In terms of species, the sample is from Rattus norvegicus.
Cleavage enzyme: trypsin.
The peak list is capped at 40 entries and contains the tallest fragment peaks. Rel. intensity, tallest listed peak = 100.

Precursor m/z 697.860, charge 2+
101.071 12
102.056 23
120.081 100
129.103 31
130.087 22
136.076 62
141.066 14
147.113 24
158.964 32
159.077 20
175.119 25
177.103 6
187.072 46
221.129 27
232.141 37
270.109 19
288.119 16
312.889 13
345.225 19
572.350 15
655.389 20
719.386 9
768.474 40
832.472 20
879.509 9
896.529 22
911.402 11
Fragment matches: y1 +R 175.119; y2 +G 232.141; y3 +L 345.225; y5 +NL 572.350; y6 +M[+15.9949] 719.386; y7 +L 832.472; b2 +GE 187.072; b3 +T 288.119; y6-CH4SO 655.389; y7-CH4SO 768.474; y8-CH4SO 896.529; b3-H2O 270.109; a2 159.077; imm. Q 101.071; imm. E 102.056; imm. F 120.081
Best hit: GETFQLM[+15.9949]NLLGR
Confidence in the match: 0.99
Mods: oxidation on M7; Monoisotopic mass: 1393.7024 Da; Backbone bonds with an ion: 8 of 11; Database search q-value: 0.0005; Observed mass: 1393.705 Da; Peptide ends: one end was not made by the enzyme; Order taken from the database: G1-E2, F4-Q5, N8-L9